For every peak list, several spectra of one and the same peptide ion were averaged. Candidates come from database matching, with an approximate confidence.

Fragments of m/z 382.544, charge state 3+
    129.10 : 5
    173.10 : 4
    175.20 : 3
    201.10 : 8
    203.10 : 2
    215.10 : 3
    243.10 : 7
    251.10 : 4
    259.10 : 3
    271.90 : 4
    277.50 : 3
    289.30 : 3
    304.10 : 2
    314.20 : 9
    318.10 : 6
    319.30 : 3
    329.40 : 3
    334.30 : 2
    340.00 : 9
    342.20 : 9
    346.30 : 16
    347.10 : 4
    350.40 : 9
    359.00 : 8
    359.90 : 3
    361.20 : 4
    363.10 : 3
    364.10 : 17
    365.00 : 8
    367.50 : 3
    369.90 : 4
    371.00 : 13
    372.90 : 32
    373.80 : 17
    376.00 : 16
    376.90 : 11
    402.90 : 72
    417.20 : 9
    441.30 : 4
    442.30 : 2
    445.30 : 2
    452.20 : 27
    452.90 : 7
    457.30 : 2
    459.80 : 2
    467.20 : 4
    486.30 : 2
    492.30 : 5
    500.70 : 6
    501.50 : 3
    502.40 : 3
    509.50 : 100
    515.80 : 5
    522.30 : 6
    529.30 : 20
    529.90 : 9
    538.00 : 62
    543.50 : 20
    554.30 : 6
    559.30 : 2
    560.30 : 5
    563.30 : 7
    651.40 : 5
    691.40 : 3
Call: AGNVIHLHER - 0.99
Calculated mass: 1144.6101 Da; Explained intensity: 51%; Cleavages seen: 9 of 9; Taxon: Schizosaccharomyces pombe; Residues whose order the peaks leave open: none
Matched peaks: 129.10 b2, 175.20 y1, 215.10 a3, 243.10 b3, 304.10 y2, 314.20 a4, 340.00 y8³⁺, 342.20 b4, 346.30 y5²⁺, 402.90 y6²⁺, 441.30 y3, 452.20 y7²⁺, 509.50 y8²⁺, 538.00 y9²⁺, 554.30 y4, 691.40 y5

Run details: Species: Schizosaccharomyces pombe. Precursors were fragmented using CID. Fragment tolerance: 0.5 m/z.